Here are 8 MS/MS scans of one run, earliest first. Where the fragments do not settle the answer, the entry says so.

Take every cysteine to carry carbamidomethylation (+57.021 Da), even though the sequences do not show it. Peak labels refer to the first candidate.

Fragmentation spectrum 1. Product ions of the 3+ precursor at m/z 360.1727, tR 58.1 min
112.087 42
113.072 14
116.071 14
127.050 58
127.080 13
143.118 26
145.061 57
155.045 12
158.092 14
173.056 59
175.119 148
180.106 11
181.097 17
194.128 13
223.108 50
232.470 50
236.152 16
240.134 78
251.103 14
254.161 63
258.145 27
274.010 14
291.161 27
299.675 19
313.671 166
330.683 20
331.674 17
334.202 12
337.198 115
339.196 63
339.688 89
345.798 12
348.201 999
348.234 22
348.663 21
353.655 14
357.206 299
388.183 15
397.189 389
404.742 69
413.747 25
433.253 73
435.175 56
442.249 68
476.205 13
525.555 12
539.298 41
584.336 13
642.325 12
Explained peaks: 112.087 imm(R-NH3); 145.061 a2; 155.045 b2-H2O; 158.092 y1-NH3; 173.056 b2; 175.119 y1; 180.106 y3(2+); 254.161 int PR; 258.145 a3; 299.675 y5-H3PO4(2+); 348.201 y6-H3PO4(2+); 348.663 y5(2+); 388.183 y6-H2O(2+); 397.189 y6(2+); 404.742 y7-H3PO4(2+); 433.253 y8-H3PO4(2+); 435.175 int PRT[Phospho]; 539.298 b5
Potential peptides: {"DGLPRT[Phospho]PSR": 0.85, "DGLPRTPS[Phospho]R": 0.15}

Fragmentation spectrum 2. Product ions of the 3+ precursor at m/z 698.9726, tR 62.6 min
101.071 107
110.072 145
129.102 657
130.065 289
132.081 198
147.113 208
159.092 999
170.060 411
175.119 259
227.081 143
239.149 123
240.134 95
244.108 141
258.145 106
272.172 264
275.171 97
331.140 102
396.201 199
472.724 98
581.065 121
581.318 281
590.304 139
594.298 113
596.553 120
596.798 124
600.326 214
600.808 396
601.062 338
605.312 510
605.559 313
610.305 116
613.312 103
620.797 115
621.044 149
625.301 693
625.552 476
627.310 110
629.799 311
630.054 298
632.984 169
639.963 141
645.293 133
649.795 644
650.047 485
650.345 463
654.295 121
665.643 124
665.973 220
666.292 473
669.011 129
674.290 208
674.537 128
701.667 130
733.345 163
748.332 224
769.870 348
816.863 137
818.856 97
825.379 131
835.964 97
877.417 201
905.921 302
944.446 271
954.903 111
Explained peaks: 101.071 imm(Q); 129.102 y1-H2O; 147.113 y1; 159.092 imm(W); 244.108 b2; 258.145 y2-NH3; 275.171 y2; 331.140 b3; 472.724 y8(2+); 733.345 y6; 769.870 y14-H3PO4(2+); 818.856 y14(2+); 877.417 y16-H3PO4(2+); 905.921 y17-H3PO4(2+); 944.446 y8; 954.903 y17(2+)
Potential peptides: {"WGSQGNRTPS[Phospho]PNSNEQQK": 0.55, "WGSQGNRT[Phospho]PSPNSNEQQK": 0.30}

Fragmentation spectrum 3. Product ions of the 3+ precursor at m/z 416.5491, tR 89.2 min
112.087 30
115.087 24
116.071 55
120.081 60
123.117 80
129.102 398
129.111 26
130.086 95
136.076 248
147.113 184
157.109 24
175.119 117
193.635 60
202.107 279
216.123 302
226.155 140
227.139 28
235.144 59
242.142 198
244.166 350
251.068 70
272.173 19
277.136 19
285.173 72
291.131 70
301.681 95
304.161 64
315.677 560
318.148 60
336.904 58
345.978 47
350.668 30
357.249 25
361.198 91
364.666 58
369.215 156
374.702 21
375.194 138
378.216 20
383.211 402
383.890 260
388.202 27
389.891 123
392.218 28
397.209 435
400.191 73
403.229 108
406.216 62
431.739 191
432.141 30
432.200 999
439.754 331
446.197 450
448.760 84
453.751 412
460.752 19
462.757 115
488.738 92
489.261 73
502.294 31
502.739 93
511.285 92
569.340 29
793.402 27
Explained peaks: 112.087 imm(R-NH3); 120.081 imm(F); 129.102 y1-H2O; 129.111 a1; 130.086 y1-NH3; 136.076 imm(Y); 147.113 y1; 157.109 b2(2+); 226.155 y2-H2O; 227.139 y2-NH3; 242.142 b4-H3PO4(2+); 244.166 y2; 291.131 b4(2+); 315.677 b5-H3PO4(2+); 357.249 y3; 364.666 b5(2+); 383.890 precursor-H3PO4(3+); 397.209 b6-H3PO4(2+); 446.197 b6(2+); 453.751 b7-H3PO4(2+); 502.739 b7(2+)
Potential peptides: {"RRTS[Phospho]FYLPK": 0.75, "RRT[Phospho]SFYLPK": 0.20}

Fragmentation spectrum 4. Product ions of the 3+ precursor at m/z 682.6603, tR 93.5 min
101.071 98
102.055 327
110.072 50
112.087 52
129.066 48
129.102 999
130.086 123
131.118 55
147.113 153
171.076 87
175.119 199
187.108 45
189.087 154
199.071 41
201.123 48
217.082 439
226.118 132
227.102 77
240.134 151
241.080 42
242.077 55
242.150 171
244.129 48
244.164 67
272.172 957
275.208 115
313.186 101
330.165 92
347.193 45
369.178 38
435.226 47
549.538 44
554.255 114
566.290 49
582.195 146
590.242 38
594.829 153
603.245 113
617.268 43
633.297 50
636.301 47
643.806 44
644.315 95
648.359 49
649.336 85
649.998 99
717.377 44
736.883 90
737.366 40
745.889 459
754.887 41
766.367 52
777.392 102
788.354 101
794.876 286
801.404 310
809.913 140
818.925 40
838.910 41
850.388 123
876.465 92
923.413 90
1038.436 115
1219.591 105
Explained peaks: 101.071 imm(Q); 102.055 imm(E); 110.072 imm(H); 112.087 imm(R-NH3); 175.119 y1; 189.087 a2; 199.071 b2-H2O; 217.082 b2; 242.150 int LQ; 272.172 y2; 313.186 int PSK; 330.165 b3; 590.242 y4; 594.829 y11-H3PO4(2+); 643.806 y11(2+); 648.359 y6-H3PO4; 649.998 precursor-H3PO4(3+); 717.377 y14-H3PO4(2+); 745.889 y15-H3PO4(2+); 766.367 y14(2+); 777.392 y7-H3PO4; 794.876 y15(2+); 809.913 y16-H3PO4(2+); 838.910 b17-H3PO4(2+); 850.388 y16-NH3(2+); 876.465 y8-H3PO4
Potential peptides: {"TDLQGSASPSKVEGVHT[Phospho]PR": 0.99}

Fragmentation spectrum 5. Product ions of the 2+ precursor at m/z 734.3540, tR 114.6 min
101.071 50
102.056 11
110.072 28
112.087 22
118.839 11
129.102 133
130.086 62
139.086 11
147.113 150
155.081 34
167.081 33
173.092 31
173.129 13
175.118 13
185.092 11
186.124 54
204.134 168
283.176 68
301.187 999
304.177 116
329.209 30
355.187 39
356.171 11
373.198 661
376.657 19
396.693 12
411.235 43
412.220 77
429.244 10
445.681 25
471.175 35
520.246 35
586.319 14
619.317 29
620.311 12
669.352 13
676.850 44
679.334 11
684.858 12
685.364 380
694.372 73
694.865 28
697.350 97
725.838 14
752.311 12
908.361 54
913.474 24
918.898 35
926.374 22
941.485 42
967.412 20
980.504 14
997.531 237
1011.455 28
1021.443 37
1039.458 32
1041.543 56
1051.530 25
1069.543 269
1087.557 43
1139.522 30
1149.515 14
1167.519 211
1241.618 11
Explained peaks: 101.071 imm(Q); 112.087 imm(R-NH3); 129.102 y1-H2O; 130.086 y1-NH3; 147.113 y1; 155.081 int PG; 167.081 int PS-H2O; 185.092 int PS; 186.124 y2-H2O; 204.134 y2; 283.176 y3-H2O; 301.187 y3; 304.177 b2; 373.198 b3-H3PO4; 376.657 b6(2+); 411.235 y4-H2O; 412.220 y4-NH3; 429.244 y4; 471.175 b3; 685.364 precursor-H3PO4(2+); 725.838 precursor-NH3(2+); 752.311 b6; 908.361 b8-H2O; 926.374 b8; 941.485 b9-H3PO4; 980.504 y10-NH3; 997.531 y10; 1021.443 b9-H2O; 1039.458 b9; 1069.543 b10-H3PO4; 1139.522 a10; 1149.515 b10-H2O; 1167.519 b10
Potential peptides: {"RFS[Phospho]PPSSSLQPGK": 0.99}

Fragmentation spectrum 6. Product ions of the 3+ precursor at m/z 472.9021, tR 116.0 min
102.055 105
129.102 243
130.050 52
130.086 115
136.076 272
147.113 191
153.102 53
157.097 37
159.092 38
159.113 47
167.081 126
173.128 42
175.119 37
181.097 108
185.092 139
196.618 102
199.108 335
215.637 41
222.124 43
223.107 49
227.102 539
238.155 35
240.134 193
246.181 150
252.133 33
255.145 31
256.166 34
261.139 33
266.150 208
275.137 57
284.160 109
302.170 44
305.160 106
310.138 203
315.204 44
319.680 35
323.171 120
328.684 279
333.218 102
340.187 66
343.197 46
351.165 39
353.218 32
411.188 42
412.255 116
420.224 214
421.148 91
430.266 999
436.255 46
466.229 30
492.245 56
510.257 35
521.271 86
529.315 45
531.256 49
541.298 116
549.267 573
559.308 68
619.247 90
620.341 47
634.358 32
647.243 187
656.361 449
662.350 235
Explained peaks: 129.102 y1-H2O; 130.086 y1-NH3; 147.113 y1; 246.181 y2; 252.133 y5-H2O(2+); 261.139 y5(2+); 521.271 y5; 634.358 y6
Potential peptides: {"NGVVVFS[Phospho]LGSMVK": 0.55}

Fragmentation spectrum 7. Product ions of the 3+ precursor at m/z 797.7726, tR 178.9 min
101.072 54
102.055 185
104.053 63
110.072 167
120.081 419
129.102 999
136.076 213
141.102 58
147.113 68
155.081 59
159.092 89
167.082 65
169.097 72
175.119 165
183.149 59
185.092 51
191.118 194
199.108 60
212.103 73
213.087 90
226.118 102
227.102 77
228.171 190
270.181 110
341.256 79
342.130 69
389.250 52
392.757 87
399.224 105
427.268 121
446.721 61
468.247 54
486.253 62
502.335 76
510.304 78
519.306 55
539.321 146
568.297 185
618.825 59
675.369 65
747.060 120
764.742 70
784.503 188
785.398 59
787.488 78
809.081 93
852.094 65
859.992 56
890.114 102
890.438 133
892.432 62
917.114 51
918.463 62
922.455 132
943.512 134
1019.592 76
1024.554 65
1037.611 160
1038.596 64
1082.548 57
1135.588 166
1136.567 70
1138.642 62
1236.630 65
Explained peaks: 102.055 imm(E); 175.119 y1; 228.171 b2; 341.256 b3; 389.250 y3; 392.757 y7(2+); 399.224 int LTPS; 427.268 y8-H3PO4(2+); 486.253 int PTVST; 502.335 y4; 519.306 y10-H3PO4(2+); 539.321 b5-H2O; 568.297 y10(2+); 618.825 y11(2+); 675.369 y12(2+); 764.742 y21(3+); 784.503 y7; 1037.611 y10-H3PO4; 1135.588 y10; 1138.642 b11-NH3; 1236.630 y11
Potential peptides: {"VKLESPTVSTLTPSS[Phospho]PGKLLTR": 0.90}

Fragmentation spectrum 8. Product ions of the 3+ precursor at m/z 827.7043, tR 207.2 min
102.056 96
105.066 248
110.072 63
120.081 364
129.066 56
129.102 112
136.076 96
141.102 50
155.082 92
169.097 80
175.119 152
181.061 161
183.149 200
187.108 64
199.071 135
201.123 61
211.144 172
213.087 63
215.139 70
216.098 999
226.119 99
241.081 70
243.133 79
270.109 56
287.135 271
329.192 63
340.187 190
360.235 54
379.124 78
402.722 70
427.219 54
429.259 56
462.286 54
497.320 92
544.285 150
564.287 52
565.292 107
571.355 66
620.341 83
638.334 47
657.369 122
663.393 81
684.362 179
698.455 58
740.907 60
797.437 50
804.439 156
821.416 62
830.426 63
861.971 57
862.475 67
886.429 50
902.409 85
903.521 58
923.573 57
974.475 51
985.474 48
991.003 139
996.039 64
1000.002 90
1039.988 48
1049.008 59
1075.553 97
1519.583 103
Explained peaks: 102.056 imm(E); 120.081 imm(F); 129.102 y1-H2O; 141.102 int AP-CO; 169.097 int AP; 183.149 int PL-CO; 199.071 b2-NH3; 201.123 int SL; 211.144 int PL; 215.139 int LE-CO; 216.098 b2; 243.133 int LE; 270.109 b3-NH3; 287.135 b3; 329.192 y6-H3PO4(2+); 340.187 int PLE; 360.235 y3; 402.722 y7-H3PO4(2+); 429.259 y4-H3PO4; 544.285 y5-H3PO4; 638.334 y12-H3PO4(2+); 657.369 y6-H3PO4; 804.439 y7-H3PO4; 902.409 y7; 903.521 y8-H3PO4; 1049.008 y19-H3PO4(2+); 1075.553 y10-H3PO4
Potential peptides: {"SQAPLES[Phospho]SLDSLGDVFLDS[Phospho]GRK": 0.40, "SQAPLESS[Phospho]LDSLGDVFLDS[Phospho]GRK": 0.35, "SQAPLESSLDS[Phospho]LGDVFLDS[Phospho]GRK": 0.15}

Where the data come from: Origin (species): Homo sapiens. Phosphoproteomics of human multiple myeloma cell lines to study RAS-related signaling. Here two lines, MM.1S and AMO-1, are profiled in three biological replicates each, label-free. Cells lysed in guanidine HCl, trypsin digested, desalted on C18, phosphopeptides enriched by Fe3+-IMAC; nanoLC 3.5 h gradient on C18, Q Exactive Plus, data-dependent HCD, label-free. The sample was digested using trypsin. Fragmentation was carried out by HCD, with Q Exactive Plus as the instrument.